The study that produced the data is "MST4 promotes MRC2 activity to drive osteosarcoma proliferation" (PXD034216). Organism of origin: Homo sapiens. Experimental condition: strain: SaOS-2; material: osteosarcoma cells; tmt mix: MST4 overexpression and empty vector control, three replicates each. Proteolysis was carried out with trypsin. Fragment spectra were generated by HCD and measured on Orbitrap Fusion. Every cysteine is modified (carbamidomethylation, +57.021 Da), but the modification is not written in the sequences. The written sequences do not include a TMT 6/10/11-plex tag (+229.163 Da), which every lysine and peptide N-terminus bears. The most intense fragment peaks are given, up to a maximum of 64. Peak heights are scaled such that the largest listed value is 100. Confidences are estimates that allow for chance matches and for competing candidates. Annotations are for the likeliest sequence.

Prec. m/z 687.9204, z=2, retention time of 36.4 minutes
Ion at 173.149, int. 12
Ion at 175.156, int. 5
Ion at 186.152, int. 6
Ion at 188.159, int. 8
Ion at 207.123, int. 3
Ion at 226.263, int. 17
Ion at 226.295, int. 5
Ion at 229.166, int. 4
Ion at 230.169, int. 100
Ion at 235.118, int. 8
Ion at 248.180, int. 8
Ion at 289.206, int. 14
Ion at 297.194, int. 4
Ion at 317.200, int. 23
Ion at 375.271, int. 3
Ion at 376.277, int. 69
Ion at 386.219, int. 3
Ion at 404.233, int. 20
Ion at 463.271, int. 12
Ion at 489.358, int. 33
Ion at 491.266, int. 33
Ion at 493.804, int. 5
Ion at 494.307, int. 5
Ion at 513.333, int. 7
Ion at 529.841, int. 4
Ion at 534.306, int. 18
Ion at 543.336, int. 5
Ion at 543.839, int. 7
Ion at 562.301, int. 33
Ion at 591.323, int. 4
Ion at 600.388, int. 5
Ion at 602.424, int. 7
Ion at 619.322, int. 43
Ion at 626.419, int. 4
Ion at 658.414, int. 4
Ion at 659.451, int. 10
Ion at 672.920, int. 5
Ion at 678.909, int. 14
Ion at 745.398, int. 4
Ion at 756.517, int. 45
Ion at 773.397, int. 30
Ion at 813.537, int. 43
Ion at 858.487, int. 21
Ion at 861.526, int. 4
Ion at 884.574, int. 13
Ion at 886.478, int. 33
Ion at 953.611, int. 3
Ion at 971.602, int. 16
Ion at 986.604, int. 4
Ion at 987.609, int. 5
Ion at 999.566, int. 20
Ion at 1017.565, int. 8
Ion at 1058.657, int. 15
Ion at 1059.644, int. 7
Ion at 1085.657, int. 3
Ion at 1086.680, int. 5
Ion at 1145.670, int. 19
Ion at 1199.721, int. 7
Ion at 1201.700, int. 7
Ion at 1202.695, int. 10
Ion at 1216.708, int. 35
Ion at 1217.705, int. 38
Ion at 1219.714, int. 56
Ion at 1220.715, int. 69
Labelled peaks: 376.277 [y1 +K], 489.358 [y2 +L], 813.537 [y6], 884.574 [y7 +A], 971.602 [y8 +S], 317.200 [b1 +S], 404.233 [b2 +S], 491.266 [b3 +S], 562.301 [b4 +A], 886.478 [b8], 999.566 [b9 +L], 386.219 [b2-H2O], 289.206 [a1], 463.271 [a3], 534.306 [a4], 858.487 [a8], 678.909 [precursor-H2O²⁺], 230.169 [tag ion]
First choice: SSSAPLGGLK
Conf.: 50%
Next best: SSSAPLGLGK, probability 20%; something else, probability 30%
The peaks leave doubt about the order of one residue pair.